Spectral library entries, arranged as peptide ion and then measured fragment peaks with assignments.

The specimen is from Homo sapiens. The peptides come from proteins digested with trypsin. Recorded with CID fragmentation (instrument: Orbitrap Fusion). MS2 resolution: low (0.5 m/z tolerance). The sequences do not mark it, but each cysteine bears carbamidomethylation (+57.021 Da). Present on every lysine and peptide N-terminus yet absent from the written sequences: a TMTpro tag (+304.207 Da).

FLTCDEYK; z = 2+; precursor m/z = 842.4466
451.28  46 y1
452.36  30
515.99  24
565.39  27 b2
583.30  23
598.05  20
681.84  25
700.59  20
721.62  19
723.53  23
735.50  19
739.31  27
743.47  37 y3
762.07  22
763.42  19
770.13  34
780.49  22
785.86  20
793.20  21
801.12  19
802.25  33
806.87  28
810.71  100
813.62  19
815.05  33
815.98  26
816.81  20
818.00  38
819.53  32
821.91  75
824.65  80
825.38  37
826.25  22
827.56  62
828.58  22
829.71  33
830.51  30
833.23  72 parent-H2O²⁺
833.96  51
858.57  21 y4
866.97  26
875.99  25
896.46  35
900.64  22
907.09  29
921.22  50
931.26  21
935.28  27
941.51  64 b5
953.91  19
1001.94  33
1018.48  22 y5
1063.48  21
1070.52  38 b6
1119.62  28 y6
1232.77  40 y7
1233.80  53 b7
1524.81  44
1525.87  30
1526.84  39
1527.85  46
1528.90  51
1529.77  43
1530.73  29
Estimated probability: 99%

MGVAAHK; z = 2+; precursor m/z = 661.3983
230.13  11
305.18  11
388.29  5
408.28  10 a1
436.31  44 b1
443.93  7 y6²⁺
451.27  93 y1
452.28  14 y1 iso1
493.29  16 b2
519.85  5
547.01  7
564.36  18 a3
570.32  6 y2-H2O
574.47  5 b3-H2O
588.40  76 y2
589.36  15 y2 iso1
591.44  7
592.38  80 b3
593.36  22 b3 iso1
624.52  5
628.86  6
635.39  6 a4
638.70  11
641.64  7
643.48  15
645.31  8 b4-H2O
646.61  17
650.86  5
652.33  61 parent-H2O²⁺
652.98  26
654.52  6
729.44  5
730.45  58 y4
731.45  18 y4 iso1
733.47  6
734.41  65 b5
735.41  22 b5 iso1
829.54  13 y5
843.54  13 a6
851.94  6
871.49  54 b6
872.54  17 b6 iso1
885.76  6
886.56  52 y6
887.54  20 y6 iso1
889.44  10
912.11  7
913.22  8
914.25  8
915.15  5
1017.61  13
1092.67  26
1093.74  9
1147.55  6
1148.71  10
1149.67  7
1161.69  16
1162.72  22
1163.74  41
1164.66  52
1165.69  100
1166.67  90
1167.67  74
1168.69  19
Estimated probability: 95%